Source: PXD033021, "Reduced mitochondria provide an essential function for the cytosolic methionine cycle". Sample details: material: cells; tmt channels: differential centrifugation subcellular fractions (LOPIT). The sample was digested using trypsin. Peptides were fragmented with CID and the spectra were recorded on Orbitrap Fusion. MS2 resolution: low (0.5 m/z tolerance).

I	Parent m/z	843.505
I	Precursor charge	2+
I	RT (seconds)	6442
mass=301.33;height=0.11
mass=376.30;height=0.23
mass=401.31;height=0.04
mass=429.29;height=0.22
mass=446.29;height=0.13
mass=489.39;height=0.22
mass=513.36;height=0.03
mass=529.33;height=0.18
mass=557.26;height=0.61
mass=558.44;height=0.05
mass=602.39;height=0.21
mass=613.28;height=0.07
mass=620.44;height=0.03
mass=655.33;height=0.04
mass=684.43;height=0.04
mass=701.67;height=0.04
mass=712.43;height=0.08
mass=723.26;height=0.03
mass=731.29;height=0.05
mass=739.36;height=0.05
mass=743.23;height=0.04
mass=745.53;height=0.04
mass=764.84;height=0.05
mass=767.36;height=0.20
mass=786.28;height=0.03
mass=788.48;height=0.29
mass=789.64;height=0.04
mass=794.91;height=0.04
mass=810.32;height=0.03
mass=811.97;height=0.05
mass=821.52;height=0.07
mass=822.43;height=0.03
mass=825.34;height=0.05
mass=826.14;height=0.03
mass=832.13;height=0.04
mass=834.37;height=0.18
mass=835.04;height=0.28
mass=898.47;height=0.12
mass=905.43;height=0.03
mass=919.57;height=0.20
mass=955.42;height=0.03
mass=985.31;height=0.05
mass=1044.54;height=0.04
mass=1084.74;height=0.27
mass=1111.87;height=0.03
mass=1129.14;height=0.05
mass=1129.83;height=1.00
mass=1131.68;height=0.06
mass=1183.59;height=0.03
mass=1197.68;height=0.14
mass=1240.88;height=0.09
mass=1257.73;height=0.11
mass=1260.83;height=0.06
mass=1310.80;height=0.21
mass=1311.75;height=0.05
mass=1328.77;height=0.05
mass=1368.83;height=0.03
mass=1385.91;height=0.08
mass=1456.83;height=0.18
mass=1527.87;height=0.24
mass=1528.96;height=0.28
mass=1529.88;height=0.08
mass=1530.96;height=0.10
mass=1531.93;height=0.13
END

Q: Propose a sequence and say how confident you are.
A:
* [+229.1629]-AQQPIMGEILK[+229.1629] (prob. 0.99)

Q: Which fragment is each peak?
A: y(8) (1129.83), b(3) (557.26), y(5) (788.48), y(1) (376.30), b(2) (429.29), y(2) (489.39), y(3) (602.39), b(10) (1310.80), b(5) (767.36), y(6) (919.57), precursor-H2O^2 (834.37), a(3) (529.33), b(9) (1197.68), b(6) (898.47), y(9) (1257.73), b(1) (301.33), y(10) (1385.91), b(10) isotope (1311.75), b(3) isotope (558.44), y(5) isotope (789.64), y(10)-H2O^2 (684.43), a(2) (401.31), b(7) (955.42), y(10)-NH3 (1368.83), y(9)-H2O^2 (620.44)

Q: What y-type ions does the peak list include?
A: y1, y2, y3, y5, y6, y8, y9 and y10.